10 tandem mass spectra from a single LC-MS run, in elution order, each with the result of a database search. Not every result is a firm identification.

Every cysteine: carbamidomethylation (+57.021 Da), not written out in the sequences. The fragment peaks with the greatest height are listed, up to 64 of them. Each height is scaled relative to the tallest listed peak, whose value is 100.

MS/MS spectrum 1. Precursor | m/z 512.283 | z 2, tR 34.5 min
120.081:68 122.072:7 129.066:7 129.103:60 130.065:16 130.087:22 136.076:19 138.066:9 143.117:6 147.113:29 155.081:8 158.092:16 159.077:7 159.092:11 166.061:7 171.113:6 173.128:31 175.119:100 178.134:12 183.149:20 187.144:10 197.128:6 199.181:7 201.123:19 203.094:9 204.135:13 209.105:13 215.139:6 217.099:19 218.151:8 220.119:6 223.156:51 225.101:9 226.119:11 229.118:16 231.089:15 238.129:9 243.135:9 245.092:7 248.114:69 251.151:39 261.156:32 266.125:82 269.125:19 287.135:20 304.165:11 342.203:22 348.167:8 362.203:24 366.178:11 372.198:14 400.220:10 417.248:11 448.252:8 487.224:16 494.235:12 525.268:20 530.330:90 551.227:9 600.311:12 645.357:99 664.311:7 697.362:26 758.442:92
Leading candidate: GAHLDLIER (confident)
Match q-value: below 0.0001 | Species: Proteus mirabilis | Observed mass: 1022.551 Da | Order taken from the database: G1-A2
Assigned peaks: 129.07 [b2]; 158.09 [y1-NH3]; 175.12 [y1]; 201.12 [int. LD-CO]; 209.11 [int. AH]; 215.14 [int. IE-CO]; 223.16 [int. HL-CO]; 229.12 [int. LD]; 238.13 [a3]; 243.14 [int. IE]; 248.11 [b3-H2O]; 251.15 [int. HL]; 266.13 [b3]; 287.14 [y2-NH3]; 304.17 [y2]; 342.20 [int. LDL]; 366.18 [int. HLD]; 400.22 [y3-NH3]; 417.25 [y3]; 448.25 [y7^2+]; 494.24 [b5]; 530.33 [y4]; 645.36 [y5]; 758.44 [y6]

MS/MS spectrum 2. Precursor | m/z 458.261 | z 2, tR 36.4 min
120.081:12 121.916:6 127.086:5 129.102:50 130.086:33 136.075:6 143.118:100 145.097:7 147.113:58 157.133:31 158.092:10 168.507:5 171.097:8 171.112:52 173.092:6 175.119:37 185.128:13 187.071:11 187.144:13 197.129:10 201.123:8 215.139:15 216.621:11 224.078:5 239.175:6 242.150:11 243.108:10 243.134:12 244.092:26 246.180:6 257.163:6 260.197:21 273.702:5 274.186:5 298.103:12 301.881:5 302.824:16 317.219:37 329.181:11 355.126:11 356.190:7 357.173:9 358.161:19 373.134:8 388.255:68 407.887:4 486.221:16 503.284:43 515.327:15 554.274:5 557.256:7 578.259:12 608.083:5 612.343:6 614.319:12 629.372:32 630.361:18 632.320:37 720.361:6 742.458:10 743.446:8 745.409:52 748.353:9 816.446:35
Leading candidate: VALEDAGLK (confident)
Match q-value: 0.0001 | Species: Proteus mirabilis | Observed mass: 914.507 Da | Order taken from the database: none
Assigned peaks: 129.10 [y1-H2O]; 130.09 [y1-NH3]; 143.12 [a2]; 147.11 [y1]; 157.13 [int. AL-CO]; 171.11 [b2]; 185.13 [int. AL]; 187.07 [int. DA]; 215.14 [int. LE-CO]; 242.15 [int. AGL]; 243.13 [int. LE]; 244.09 [int. DAG]; 260.20 [y2]; 317.22 [y3]; 358.16 [int. LED]; 373.13 [int. EDAG]; 388.26 [y4]; 503.28 [y5]; 614.32 [y6-H2O]; 632.32 [y6]; 745.41 [y7]; 816.45 [y8]

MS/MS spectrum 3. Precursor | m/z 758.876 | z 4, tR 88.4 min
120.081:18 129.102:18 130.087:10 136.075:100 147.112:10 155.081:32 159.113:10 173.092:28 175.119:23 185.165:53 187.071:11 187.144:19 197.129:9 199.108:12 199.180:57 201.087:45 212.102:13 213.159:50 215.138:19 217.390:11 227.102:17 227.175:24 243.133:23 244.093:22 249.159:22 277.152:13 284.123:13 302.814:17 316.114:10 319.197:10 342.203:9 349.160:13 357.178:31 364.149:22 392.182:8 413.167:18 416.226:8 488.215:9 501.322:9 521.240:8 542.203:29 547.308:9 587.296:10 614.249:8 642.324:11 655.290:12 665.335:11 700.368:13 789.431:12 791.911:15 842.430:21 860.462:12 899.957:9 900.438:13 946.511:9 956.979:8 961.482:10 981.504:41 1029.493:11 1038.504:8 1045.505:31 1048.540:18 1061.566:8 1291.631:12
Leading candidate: LVIENMPEGEEILTAPNHPNKPEM(+15.99)GTR (possible)
Observed mass: 3031.475 Da
Assigned peaks: 175.12 [y1]; 185.17 [a2]; 213.16 [b2]; 416.23 [y4-CH4SO]; 642.32 [y6-CH4SO]; 700.37 [b6]; 1045.51 [y9]

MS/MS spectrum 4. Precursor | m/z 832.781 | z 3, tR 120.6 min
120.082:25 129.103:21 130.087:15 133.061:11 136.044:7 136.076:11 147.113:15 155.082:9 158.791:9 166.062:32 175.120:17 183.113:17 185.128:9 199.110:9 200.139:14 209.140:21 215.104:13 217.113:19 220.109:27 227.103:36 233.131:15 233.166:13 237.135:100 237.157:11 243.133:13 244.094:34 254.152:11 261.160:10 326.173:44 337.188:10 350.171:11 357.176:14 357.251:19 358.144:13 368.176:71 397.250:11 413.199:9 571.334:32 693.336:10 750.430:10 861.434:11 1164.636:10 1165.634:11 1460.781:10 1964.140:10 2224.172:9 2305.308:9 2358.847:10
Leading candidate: VHMPEVVSPGVTVTELAHQQPIK (probable)
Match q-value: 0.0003 | Species: Proteus mirabilis | Observed mass: 2495.321 Da | Order taken from the database: V1-H2, P4-V6, V7-V13, T14-A17, H18-Q20, P21-I22
Assigned peaks: 129.10 [y1-H2O]; 130.09 [y1-NH3]; 147.11 [y1]; 209.14 [a2]; 237.14 [b2]; 254.15 [int. PGV]; 326.17 [int. PEV]; 357.25 [y3]; 358.14 [int. MPE]; 368.18 [b3]; 693.34 [b6]; 750.43 [y6]; 861.43 [b8-H2O]; 1164.64 [y10]; 1165.63 [y10 M+1]

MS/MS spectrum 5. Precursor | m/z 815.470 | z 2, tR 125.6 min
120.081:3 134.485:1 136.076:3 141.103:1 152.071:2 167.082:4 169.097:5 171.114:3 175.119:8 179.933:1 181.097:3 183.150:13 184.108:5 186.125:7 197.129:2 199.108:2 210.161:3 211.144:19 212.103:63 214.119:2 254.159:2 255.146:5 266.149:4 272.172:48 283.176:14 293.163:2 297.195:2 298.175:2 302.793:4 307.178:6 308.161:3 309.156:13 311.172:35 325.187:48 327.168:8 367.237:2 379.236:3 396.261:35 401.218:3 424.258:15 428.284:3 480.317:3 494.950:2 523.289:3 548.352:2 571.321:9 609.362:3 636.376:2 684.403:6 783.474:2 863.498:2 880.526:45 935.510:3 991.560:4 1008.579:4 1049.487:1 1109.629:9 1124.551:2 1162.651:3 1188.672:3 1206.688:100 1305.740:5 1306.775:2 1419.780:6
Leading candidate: LPNVPTQPVLGIEPR (confident)
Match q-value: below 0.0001 | Species: Proteus mirabilis | Observed mass: 1628.925 Da | Order taken from the database: L1-P2, G11-I12
Assigned peaks: 171.11 [int. LG]; 175.12 [y1]; 181.10 [int. PT-H2O]; 183.15 [a2]; 184.11 [int. PN-CO]; 186.13 [int. NV-CO]; 197.13 [int. VP]; 199.11 [int. PT]; 211.14 [b2]; 212.10 [int. PN]; 214.12 [int. NV]; 255.15 [y2-NH3]; 272.17 [y2]; 297.20 [a3]; 298.18 [int. VPT]; 307.18 [b3-H2O]; 308.16 [b3-NH3]; 309.16 [int. PTQ-H2O]; 311.17 [int. PNV]; 325.19 [b3]; 327.17 [int. PTQ]; 367.24 [int. PVLG]; 396.26 [a4]; 401.22 [y3]; 424.26 [b4]; 480.32 [int. PVLGI]; 523.29 [int. PTQPV]; 571.32 [y5]; 609.36 [int. PVLGIE]; 636.38 [int. PTQPVL]; 684.40 [y6]; 783.47 [y7]; 863.50 [y8-NH3]; 880.53 [y8]; 991.56 [y9-NH3]; 1008.58 [y9]; 1109.63 [y10]; 1188.67 [y11-H2O]; 1206.69 [y11]; 1305.74 [y12]

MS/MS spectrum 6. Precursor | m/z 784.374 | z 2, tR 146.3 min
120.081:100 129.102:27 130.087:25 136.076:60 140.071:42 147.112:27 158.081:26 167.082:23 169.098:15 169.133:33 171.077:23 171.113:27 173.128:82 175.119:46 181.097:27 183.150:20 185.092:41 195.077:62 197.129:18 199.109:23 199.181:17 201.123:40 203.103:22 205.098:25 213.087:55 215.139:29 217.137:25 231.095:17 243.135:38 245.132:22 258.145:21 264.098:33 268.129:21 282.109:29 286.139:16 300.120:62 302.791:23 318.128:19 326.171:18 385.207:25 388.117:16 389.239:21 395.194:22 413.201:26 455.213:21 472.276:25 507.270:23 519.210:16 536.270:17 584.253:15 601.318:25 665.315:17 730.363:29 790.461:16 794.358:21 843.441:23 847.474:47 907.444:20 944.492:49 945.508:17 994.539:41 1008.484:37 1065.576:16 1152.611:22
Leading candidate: ETSLETLEEM(+15.99)LEK (confident)
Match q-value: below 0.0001 | Species: Proteus mirabilis | Observed mass: 1566.733 Da | Order taken from the database: E1-T2, L4-E5, L11-E12
Assigned peaks: 129.10 [y1-H2O]; 130.09 [y1-NH3]; 147.11 [y1]; 203.10 [a2]; 213.09 [b2-H2O]; 231.10 [b2]; 258.15 [y2-H2O]; 300.12 [b3-H2O]; 318.13 [b3]; 389.24 [y3]; 413.20 [b4-H2O]; 472.28 [y4-CH4SO]; 519.21 [int. LEEM(+15.99)]; 536.27 [y4]; 601.32 [y5-CH4SO]; 665.32 [y5]; 730.36 [y6-CH4SO]; 794.36 [y6]; 843.44 [y7-CH4SO]; 907.44 [y7]; 944.49 [y8-CH4SO]; 1008.48 [y8]
Another precursor seems to contribute: TDPTSAFGGIIAFNR, 2+, precursor 783.90. Ions: 175.12 [y1]; 847.47 [y8]; 994.54 [y9]; 1065.58 [y10]; 1152.61 [y11]

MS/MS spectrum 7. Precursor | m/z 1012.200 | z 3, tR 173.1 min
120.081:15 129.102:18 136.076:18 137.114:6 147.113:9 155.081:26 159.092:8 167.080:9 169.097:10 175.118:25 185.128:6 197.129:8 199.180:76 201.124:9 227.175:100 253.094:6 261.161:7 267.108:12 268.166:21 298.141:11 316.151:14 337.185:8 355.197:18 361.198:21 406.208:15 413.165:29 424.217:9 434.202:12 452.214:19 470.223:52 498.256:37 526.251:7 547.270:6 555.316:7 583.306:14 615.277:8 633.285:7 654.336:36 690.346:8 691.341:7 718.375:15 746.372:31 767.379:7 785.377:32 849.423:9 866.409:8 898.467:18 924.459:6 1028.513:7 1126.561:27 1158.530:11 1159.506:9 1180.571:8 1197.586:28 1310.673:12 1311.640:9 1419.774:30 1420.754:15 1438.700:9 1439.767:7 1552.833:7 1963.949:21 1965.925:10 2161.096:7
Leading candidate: ILVPGLSDIYPAEDLQLANNIMGVHWR (probable)
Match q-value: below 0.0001 | Species: Proteus mirabilis | Observed mass: 3033.578 Da | Order taken from the database: V3-Y10, P11-Q16, G23-V24
Assigned peaks: 136.08 [imm Y]; 155.08 [int. PG]; 159.09 [imm W]; 169.10 [int. PA]; 175.12 [y1]; 185.13 [int. LA]; 197.13 [int. VP]; 199.18 [a2]; 201.12 [int. LS]; 227.18 [b2]; 268.17 [int. PGL]; 298.14 [int. PAE]; 316.15 [int. LSD]; 355.20 [int. PGLS]; 361.20 [y2]; 413.17 [int. PAED]; 470.22 [int. PGLSD]; 498.26 [y3]; 526.25 [int. PAEDL]; 583.31 [int. PGLSDI]; 654.34 [y5]; 785.38 [y6]; 898.47 [y7]; 1126.56 [y9]; 1180.57 [y10-NH3]; 1197.59 [y10]; 1310.67 [y11]; 1963.95 [y17]

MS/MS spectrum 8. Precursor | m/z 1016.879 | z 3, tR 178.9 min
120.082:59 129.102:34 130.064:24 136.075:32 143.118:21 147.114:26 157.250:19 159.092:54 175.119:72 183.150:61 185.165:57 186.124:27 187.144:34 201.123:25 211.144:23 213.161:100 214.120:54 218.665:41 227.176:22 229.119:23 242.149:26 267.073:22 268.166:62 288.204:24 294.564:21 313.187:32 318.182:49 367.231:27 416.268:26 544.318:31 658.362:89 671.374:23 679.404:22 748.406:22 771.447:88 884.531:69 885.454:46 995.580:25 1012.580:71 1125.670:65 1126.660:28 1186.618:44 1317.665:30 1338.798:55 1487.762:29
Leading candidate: LVITDEENSDEPIGVVNVIQLLNQQLR (probable)
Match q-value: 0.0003 | Species: Proteus mirabilis | Observed mass: 3047.615 Da | Order taken from the database: L1-V2, I3-E6, E7-V16, N17-V18
Assigned peaks: 175.12 [y1]; 183.15 [int. PI-CO]; 185.17 [a2]; 186.12 [int. VN-CO]; 211.14 [int. PI]; 213.16 [b2]; 214.12 [int. VN]; 227.18 [int. LL]; 242.15 [int. IQ]; 268.17 [int. PIG]; 288.20 [y2]; 313.19 [int. VVN]; 416.27 [y3]; 544.32 [y4]; 658.36 [y5]; 671.37 [b6]; 771.45 [y6]; 884.53 [y7]; 995.58 [y8-NH3]; 1012.58 [y8]; 1125.67 [y9]; 1338.80 [y11]

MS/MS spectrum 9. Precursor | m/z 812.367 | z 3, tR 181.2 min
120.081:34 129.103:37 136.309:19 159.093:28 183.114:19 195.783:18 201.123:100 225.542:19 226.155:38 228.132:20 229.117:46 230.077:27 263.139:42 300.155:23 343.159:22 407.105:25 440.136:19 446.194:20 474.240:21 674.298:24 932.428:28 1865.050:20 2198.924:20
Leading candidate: DLAGWMCDVLDNINDEANIEK (possible)
Observed mass: 2434.079 Da
Assigned peaks: 129.10 [y1-H2O]; 159.09 [imm W]; 201.12 [a2]; 229.12 [b2]; 300.16 [b3]; 343.16 [int. LDN]; 407.11 [int. MCD]; 674.30 [b6]; 932.43 [y8]

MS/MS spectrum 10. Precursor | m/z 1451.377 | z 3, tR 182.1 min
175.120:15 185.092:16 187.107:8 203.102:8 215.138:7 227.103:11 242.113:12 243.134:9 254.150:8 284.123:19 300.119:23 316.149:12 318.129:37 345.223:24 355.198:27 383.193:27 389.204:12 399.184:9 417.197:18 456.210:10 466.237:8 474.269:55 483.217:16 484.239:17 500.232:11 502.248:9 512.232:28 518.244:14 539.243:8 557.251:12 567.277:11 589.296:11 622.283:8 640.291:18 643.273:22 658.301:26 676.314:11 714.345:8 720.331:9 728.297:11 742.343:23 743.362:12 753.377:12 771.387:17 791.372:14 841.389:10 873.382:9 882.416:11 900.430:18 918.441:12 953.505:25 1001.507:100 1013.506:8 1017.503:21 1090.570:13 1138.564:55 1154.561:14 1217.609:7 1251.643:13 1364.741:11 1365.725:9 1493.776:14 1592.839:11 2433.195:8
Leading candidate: TTDVTGTIELPEGVEMVMPGDNVNM(+15.99)IVELIHPIAMDEGLR (unlikely) or TTDVTGTIELPEGVEMVM(+15.99)PGDNVNMIVELIHPIAMDEGLR (unlikely) or TTDVTGTIELPEGVEM(+15.99)VMPGDNVNMIVELIHPIAMDEGLR (unlikely)
Species: Proteus mirabilis | Observed mass: 4351.109 Da
Assigned peaks for the first candidate: 175.12 [y1]; 185.09 [b2-H2O]; 203.10 [b2]; 215.14 [int. TI]; 227.10 [int. PE]; 243.13 [int. IE]; 284.12 [int. PEG]; 300.12 [b3-H2O]; 316.15 [int. TDV]; 318.13 [b3]; 345.22 [y3]; 383.19 [int. PEGV]; 389.20 [a4]; 399.18 [b4-H2O]; 417.20 [b4]; 474.27 [y4]; 483.22 [int. PGDNV]; 500.23 [b5-H2O]; 512.23 [int. PEGVE]; 518.24 [b5]; 557.25 [b6-H2O]; 589.30 [y5]; 643.27 [int. PEGVEM]; 658.30 [b7-H2O]; 676.31 [b7]; 720.33 [y6]; 771.39 [b8-H2O]; 791.37 [y7]; 900.43 [b9-H2O]; 918.44 [b9]; 1001.51 [y9]; 1013.51 [b10-H2O]; 1090.57 [y19^2+]; 1138.56 [y10]; 1251.64 [y11]; 1364.74 [y12]; 1493.78 [y13]; 1592.84 [y14]

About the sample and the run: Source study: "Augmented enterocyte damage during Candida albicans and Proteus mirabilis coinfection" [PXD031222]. Species in the dataset: Candida albicans and Proteus mirabilis HI4320. Protein cleavage by trypsin. The peptides were measured on Q Exactive HF.